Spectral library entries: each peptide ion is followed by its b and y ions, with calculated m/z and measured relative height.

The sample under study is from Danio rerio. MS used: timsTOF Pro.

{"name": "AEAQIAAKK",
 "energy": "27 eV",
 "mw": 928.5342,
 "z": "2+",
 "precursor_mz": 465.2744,
 "peaks": [[201.0870, 26, "b2"], [272.1241, 32, "b3"], [275.2078, 22, "y2"], [346.2449, 100, "y3"], [400.1827, 40, "b4"], [417.2820, 23, "y4"], [513.2667, 49, "b5"], [530.3661, 68, "y5"], [584.3038, 41, "b6"], [658.4246, 20, "y6"], [729.4617, 73, "y7"], [858.5043, 32, "y8"]]}

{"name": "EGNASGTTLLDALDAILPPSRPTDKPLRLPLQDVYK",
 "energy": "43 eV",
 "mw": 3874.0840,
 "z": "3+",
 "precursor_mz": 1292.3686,
 "peaks": [[310.1761, 25, "y2"], [409.2445, 11, "y3"], [617.2526, 35, "b7"], [718.3002, 14, "b8"], [735.4456, 61, "y12++"], [831.3843, 43, "b9"], [862.4669, 24, "y7"], [944.4683, 12, "b10"], [1059.4952, 11, "b11"], [1110.6285, 100, "y19++"], [1167.1707, 52, "y20++"], [1203.6110, 91, "b24++"], [1259.2312, 46, "y22++"]]}

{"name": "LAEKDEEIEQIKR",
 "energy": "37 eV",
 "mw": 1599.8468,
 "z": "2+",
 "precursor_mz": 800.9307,
 "peaks": [[303.2139, 27, "y2"], [416.2980, 47, "y3"], [442.2660, 100, "b4"], [544.3566, 47, "y4"], [557.2930, 65, "b5"], [673.3992, 58, "y5"], [686.3356, 25, "b6"], [786.4832, 22, "y6"], [815.3781, 41, "b7"], [915.5258, 34, "y7"], [928.4622, 13, "b8"], [1044.5684, 13, "y8"], [1159.5953, 39, "y9"], [1287.6903, 22, "y10"], [1416.7329, 11, "y11"]]}

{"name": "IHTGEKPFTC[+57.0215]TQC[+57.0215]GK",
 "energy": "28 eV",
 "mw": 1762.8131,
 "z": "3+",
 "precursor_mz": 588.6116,
 "peaks": [[251.1503, 35, "b2"], [352.1979, 42, "b3"], [364.1649, 36, "y3"], [382.2085, 39, "b7++"], [409.2194, 16, "b4"], [427.6784, 28, "y7++"], [455.7427, 72, "b8++"], [492.2235, 16, "y4"], [501.2126, 37, "y8++"], [506.2665, 25, "b9++"], [538.2620, 26, "b5"], [549.7390, 31, "y9++"], [586.2819, 16, "b10++"], [593.2712, 45, "y5"], [613.7864, 36, "y10++"], [636.8057, 18, "b11++"], [666.3569, 30, "b6"], [678.3077, 14, "y11++"], [700.8350, 20, "b12++"], [706.8185, 43, "y12++"], [753.3018, 23, "y6"], [757.3423, 100, "y13++"], [763.4097, 26, "b7"], [780.8503, 25, "b13++"], [825.8718, 18, "y14++"], [854.3495, 40, "y7"], [910.4781, 24, "b8"], [1001.4179, 6, "y8"], [1011.5258, 6, "b9"], [1098.4707, 6, "y9"]]}

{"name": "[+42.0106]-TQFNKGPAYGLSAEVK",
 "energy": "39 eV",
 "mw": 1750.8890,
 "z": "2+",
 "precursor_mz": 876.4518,
 "peaks": [[246.1812, 19, "y2"], [272.1241, 86, "b2"], [375.2238, 61, "y3"], [419.1925, 88, "b3"], [446.2609, 53, "y4"], [533.2354, 42, "b4"], [533.2930, 89, "y5"], [646.3770, 40, "y6"], [661.3304, 74, "b5"], [703.3985, 67, "y7"], [718.3519, 44, "b6"], [815.4046, 81, "b7"], [866.4618, 44, "y8"], [886.4418, 100, "b8"], [1034.5516, 16, "y10"], [1049.5051, 39, "b9"], [1091.5731, 42, "y11"], [1219.6106, 35, "b11"], [1219.6681, 42, "y12"], [1377.6797, 16, "b13"]]}

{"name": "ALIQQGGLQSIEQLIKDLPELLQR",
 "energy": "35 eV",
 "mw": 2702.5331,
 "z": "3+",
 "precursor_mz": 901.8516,
 "peaks": [[298.2125, 33, "b3"], [426.2711, 34, "b4"], [554.3297, 14, "b5"], [611.3511, 42, "b6"], [612.8691, 100, "y10++"], [733.4405, 42, "y12++"], [755.4410, 56, "y6"], [781.4567, 39, "b8"], [918.5149, 70, "b17++"], [1018.5911, 31, "y17++"], [1075.6127, 64, "y19++"], [1109.6313, 66, "b11"], [1139.6418, 33, "y20++"], [1238.6740, 28, "b12"]]}

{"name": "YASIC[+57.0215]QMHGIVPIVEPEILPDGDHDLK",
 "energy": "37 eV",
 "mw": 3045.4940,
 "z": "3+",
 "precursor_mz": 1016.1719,
 "peaks": [[314.1585, 11, "y5++"], [505.2511, 71, "y9++"], [630.7968, 50, "b11++"], [674.8408, 100, "y12++"], [735.8652, 24, "b13++"], [785.3995, 26, "b14++"], [799.3581, 38, "y7"], [849.9207, 83, "b15++"], [893.9647, 52, "y16++"], [896.4108, 37, "y8"], [943.4989, 39, "y17++"], [1009.4949, 48, "y9"], [1076.0525, 24, "b19++"], [1260.5864, 25, "b11"], [1394.1594, 9, "b25++"]]}

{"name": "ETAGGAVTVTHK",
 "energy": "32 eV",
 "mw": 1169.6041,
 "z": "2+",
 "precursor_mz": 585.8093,
 "peaks": [[231.0975, 83, "b2"], [284.1717, 53, "y2"], [385.2194, 54, "y3"], [416.1776, 35, "b5"], [484.2878, 61, "y4"], [487.2147, 61, "b6"], [585.3355, 31, "y5"], [586.2831, 31, "b7"], [684.4039, 100, "y6"], [755.4410, 100, "y7"], [812.4625, 14, "y8"], [869.4839, 43, "y9"], [940.5211, 58, "y10"]]}

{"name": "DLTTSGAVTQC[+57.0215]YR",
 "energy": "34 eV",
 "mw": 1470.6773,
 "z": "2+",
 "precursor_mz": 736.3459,
 "peaks": [[229.1183, 58, "b2"], [330.1660, 100, "b3"], [338.1823, 32, "y2"], [431.2137, 57, "b4"], [498.2129, 80, "y3"], [518.2457, 6, "b5"], [575.2672, 52, "b6"], [626.2715, 64, "y4"], [646.3043, 45, "b7"], [727.3192, 70, "y5"], [745.3727, 22, "b8"], [826.3876, 31, "y6"], [846.4203, 5, "b9"], [897.4247, 29, "y7"], [954.4462, 49, "y8"], [1041.4781, 59, "y9"], [1134.5095, 7, "b11"], [1142.5259, 21, "y10"], [1243.5736, 14, "y11"]]}

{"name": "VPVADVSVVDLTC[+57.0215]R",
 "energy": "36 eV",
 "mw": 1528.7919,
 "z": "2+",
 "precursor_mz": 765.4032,
 "peaks": [[581.3293, 42, "b6"], [664.3083, 64, "y5"], [763.3767, 33, "y6"], [767.4298, 100, "b8"], [862.4451, 91, "y7"], [949.4772, 94, "y8"], [981.5251, 76, "b10"], [1048.5455, 94, "y9"], [1163.5725, 30, "y10"]]}

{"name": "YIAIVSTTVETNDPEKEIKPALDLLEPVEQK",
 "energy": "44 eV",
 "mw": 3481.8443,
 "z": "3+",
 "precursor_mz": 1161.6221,
 "peaks": [[277.1547, 100, "b2"], [348.1918, 82, "b3"], [404.2140, 61, "y3"], [461.2758, 61, "b4"], [503.2824, 44, "y4"], [560.3442, 56, "b5"], [600.3351, 13, "y5"], [647.3763, 14, "b6"], [676.3770, 82, "y12++"], [729.3777, 13, "y6"], [740.4245, 65, "y13++"], [748.4240, 52, "b7"], [796.9666, 58, "y14++"], [849.4716, 27, "b8"], [955.5459, 68, "y8"], [1002.5122, 61, "b18++"], [1038.5830, 72, "y18++"], [1066.5597, 13, "b19++"], [1070.5729, 65, "y9"], [1096.0964, 86, "y19++"], [1115.0861, 20, "b20++"], [1150.6046, 62, "b21++"], [1203.6417, 20, "y21++"], [1268.1631, 15, "y22++"], [1351.7467, 15, "y12"], [1368.2211, 14, "y24++"], [1462.2610, 32, "y26++"], [1511.7952, 51, "y27++"], [1603.8557, 30, "y29++"], [1604.8474, 39, "b29++"]]}